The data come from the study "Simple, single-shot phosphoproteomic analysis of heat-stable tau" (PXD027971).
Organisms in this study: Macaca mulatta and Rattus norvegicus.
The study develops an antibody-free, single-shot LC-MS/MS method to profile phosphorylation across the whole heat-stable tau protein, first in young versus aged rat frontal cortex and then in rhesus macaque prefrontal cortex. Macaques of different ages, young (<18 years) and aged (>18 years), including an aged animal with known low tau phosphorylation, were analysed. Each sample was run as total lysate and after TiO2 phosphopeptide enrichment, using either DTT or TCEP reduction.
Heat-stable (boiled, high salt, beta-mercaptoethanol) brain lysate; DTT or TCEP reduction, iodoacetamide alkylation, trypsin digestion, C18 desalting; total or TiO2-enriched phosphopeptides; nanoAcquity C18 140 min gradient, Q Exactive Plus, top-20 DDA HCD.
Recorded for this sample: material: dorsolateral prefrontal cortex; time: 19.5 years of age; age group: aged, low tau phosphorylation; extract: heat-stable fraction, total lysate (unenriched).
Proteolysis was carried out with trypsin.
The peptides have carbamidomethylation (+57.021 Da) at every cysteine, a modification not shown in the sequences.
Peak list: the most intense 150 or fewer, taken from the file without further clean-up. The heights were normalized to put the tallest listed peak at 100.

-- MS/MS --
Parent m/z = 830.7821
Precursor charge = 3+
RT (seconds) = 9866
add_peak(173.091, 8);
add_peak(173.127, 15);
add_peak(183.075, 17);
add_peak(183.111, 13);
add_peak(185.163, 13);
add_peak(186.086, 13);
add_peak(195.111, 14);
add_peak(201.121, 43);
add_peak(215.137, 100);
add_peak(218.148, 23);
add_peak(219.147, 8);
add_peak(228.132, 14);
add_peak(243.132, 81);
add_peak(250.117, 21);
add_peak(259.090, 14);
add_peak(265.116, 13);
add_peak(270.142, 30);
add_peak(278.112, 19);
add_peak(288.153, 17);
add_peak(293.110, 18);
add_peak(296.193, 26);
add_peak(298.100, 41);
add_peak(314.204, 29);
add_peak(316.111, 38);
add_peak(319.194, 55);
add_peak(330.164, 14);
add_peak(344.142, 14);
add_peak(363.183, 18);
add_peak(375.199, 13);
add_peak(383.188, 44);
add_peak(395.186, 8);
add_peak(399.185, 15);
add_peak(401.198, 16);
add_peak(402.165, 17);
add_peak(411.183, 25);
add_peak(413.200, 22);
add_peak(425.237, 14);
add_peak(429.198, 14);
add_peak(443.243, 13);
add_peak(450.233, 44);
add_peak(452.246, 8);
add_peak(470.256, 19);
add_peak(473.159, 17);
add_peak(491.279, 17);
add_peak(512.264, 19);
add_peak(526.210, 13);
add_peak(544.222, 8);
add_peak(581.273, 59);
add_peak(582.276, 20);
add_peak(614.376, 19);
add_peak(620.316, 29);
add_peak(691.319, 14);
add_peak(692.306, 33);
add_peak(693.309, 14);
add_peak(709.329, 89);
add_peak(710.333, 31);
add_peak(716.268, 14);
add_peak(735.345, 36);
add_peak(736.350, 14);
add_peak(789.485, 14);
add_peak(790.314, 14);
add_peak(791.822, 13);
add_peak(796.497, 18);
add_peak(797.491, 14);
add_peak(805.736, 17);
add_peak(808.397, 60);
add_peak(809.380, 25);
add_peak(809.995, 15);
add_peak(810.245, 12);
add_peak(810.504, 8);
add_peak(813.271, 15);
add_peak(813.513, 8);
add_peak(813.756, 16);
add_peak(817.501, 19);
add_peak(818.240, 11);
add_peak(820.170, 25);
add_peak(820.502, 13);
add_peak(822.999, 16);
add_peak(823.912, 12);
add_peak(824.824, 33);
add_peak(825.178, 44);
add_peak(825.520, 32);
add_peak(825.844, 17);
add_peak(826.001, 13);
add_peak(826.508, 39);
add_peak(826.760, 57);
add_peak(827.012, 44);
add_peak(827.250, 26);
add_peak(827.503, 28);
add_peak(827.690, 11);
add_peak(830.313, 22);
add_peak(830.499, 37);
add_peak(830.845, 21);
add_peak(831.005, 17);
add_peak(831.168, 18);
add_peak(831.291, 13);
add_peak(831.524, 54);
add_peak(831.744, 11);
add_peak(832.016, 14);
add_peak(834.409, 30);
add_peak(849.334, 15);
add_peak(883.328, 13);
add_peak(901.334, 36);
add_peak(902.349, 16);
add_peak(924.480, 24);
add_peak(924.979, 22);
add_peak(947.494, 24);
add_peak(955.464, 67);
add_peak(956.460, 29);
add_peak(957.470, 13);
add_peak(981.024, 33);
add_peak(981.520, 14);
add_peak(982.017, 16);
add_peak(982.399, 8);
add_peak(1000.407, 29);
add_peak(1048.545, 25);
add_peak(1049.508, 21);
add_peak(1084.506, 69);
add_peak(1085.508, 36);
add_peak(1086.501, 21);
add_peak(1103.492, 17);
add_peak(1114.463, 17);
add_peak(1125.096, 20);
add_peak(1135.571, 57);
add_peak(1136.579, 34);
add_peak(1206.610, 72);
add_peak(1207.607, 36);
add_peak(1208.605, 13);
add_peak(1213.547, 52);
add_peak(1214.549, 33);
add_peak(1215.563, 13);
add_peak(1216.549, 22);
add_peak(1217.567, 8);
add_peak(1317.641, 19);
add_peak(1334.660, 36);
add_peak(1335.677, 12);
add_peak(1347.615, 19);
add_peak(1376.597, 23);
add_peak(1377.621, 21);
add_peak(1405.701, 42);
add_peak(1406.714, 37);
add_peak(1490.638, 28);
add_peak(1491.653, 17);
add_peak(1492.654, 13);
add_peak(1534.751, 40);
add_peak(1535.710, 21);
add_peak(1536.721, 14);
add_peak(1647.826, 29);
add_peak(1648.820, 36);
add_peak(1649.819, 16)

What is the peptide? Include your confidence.
LESTVLSILEAQASTLVDEKSEK
How sure: high, 90%
Competing matches: nothing close

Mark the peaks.
363.183 [y3] | 491.279 [y4] | 620.316 [y5] | 735.345 [y6] | 834.409 [y7] | 947.494 [y8] | 1048.545 [y9] | 1135.571 [y10] | 1206.610 [y11] | 1334.660 [y12] | 1405.701 [y13] | 1534.751 [y14] | 1647.826 [y15] | 924.480 [y17 2+] | 981.024 [y18 2+] | 243.132 [b2] | 330.164 [b3] | 173.091 [y3-H2O 2+] | 1317.641 [y12-NH3] | 413.200 [b4-H2O] | 512.264 [b5-H2O] | 215.137 [a2] | 270.142 [internal STV-H2O] | 288.153 [internal STV] | 296.193 [internal TVL-H2O] | 314.204 [internal TVL] | 344.142 [internal VDE] | 443.243 [internal SILE] | 736.350 [y6 isotope] | 924.979 [y17 2+ isotope] | 981.520 [y18 2+ isotope] | 982.017 [y18 2+ 2nd isotope] | 1136.579 [y10 isotope] | 1207.607 [y11 isotope] | 1208.605 [y11 2nd isotope] | 1406.714 [y13 isotope] | 1648.820 [y15 isotope] | 1649.819 [y15 2nd isotope]

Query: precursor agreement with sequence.
We calculate m/z 830.7777, so the error is +5.3 ppm.

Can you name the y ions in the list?
y3, y4, y5, y6, y7, y8, y9, y10, y11, y12, y13, y14, y15, y17 and y18.

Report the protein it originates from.
Protein piccolo (PCLO, F7HKA9, Macaca mulatta), residues 1390 to 1412 (shared; other genes: 1).

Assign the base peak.
The ion a2 accounts for m/z 215.137: the first 2 residues (LE), charge 1+, minus CO.